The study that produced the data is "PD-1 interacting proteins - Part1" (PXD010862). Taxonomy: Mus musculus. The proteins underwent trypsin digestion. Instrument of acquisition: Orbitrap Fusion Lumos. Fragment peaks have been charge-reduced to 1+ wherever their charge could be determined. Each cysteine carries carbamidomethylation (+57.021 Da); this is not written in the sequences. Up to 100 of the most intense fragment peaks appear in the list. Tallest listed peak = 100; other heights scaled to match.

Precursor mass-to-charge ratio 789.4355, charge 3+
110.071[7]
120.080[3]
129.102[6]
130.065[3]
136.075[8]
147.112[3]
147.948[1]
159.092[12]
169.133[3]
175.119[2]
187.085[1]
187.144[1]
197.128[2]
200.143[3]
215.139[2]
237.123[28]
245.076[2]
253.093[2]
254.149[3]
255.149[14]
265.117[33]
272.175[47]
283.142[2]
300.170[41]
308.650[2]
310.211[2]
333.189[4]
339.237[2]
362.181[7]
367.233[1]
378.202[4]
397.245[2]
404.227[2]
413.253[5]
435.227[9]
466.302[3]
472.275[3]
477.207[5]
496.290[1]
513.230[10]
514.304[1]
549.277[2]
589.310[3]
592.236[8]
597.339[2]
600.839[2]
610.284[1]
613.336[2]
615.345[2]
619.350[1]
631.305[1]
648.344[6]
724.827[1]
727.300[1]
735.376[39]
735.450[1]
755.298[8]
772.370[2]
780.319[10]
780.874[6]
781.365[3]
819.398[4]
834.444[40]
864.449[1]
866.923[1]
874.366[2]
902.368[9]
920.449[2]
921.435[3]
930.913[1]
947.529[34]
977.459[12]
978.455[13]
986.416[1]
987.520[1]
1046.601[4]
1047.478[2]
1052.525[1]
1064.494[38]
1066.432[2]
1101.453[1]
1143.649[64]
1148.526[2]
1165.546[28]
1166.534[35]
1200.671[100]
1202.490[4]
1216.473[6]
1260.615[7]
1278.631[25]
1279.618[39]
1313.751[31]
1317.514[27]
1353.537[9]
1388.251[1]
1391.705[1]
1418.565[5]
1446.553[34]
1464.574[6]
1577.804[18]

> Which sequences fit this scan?
RENLIYTYIGPVLVSVNPYR [0.98]

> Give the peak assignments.
y11 = 1200.671 | y10 = 1143.649 | y7 = 834.444 | y6 = 735.376 | y8 = 947.529 | y12 = 1313.751 | imm. Y = 136.075 | y5 = 648.344 | internal IYT = 378.202 | y9 = 1046.601 | internal GPV = 254.149 | y11(2+) = 600.839 | internal PVL = 310.211 | y4 = 549.277 | y1 = 175.119 | internal IGPV = 367.233

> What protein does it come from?
Unconventional myosin-Ic (Myo1c, Q9WTI7), residues 72 to 91.

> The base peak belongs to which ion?
m/z 1200.671: y11, the last 11 residues (GPVLVSVNPYR), charge 1+.

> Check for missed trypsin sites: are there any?
1: after R1.

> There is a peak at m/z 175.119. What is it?
m/z 175.119 = y1; the last residue (R), charge 1+.